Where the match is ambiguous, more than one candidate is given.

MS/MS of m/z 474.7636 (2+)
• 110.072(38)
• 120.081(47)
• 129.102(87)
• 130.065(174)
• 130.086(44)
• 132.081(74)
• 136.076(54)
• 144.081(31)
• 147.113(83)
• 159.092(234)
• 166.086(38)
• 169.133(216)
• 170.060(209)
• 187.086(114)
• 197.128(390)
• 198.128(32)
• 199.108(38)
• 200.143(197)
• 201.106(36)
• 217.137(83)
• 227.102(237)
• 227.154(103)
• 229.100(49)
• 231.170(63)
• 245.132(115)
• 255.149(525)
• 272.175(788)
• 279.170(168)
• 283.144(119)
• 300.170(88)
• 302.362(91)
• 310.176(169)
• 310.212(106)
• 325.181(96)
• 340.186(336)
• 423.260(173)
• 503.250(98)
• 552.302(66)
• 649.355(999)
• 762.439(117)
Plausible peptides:
- WLPELYK (99%)
PTMs: none
Molecular formula: C48H69N9O11
Explained intensity: 55%
Backbone bonds with an ion: 6 of 6
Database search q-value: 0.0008
Order taken from the database: none
Peak assignments:
• 110.072(38) [n/a]
• 120.081(47) [n/a]
• 129.102(87) [y1-H2O]
• 130.065(174) [n/a]
• 130.086(44) [y1-NH3]
• 132.081(74) [n/a]
• 136.076(54) [Y immonium]
• 144.081(31) [n/a]
• 147.113(83) [y1]
• 159.092(234) [W immonium]
• 166.086(38) [n/a]
• 169.133(216) [n/a]
• 170.060(209) [n/a]
• 187.086(114) [n/a]
• 197.128(390) [n/a]
• 198.128(32) [n/a]
• 199.108(38) [PE-CO internal]
• 200.143(197) [n/a]
• 201.106(36) [n/a]
• 217.137(83) [n/a]
• 227.102(237) [PE internal]
• 227.154(103) [n/a]
• 229.100(49) [n/a]
• 231.170(63) [n/a]
• 245.132(115) [n/a]
• 255.149(525) [n/a]
• 272.175(788) [a2]
• 279.170(168) [n/a]
• 283.144(119) [n/a]
• 300.170(88) [b2]
• 302.362(91) [n/a]
• 310.176(169) [y2]
• 310.212(106) [n/a]
• 325.181(96) [y5++]
• 340.186(336) [LPE internal]
• 423.260(173) [y3]
• 503.250(98) [PELY internal]
• 552.302(66) [y4]
• 649.355(999) [y5]
• 762.439(117) [y6]

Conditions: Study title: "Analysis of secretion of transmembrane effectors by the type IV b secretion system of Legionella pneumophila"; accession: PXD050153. Source organism: Legionella pneumophila. Enzymatic digestion was performed using trypsin. How were the spectra acquired? On Q Exactive, using HCD.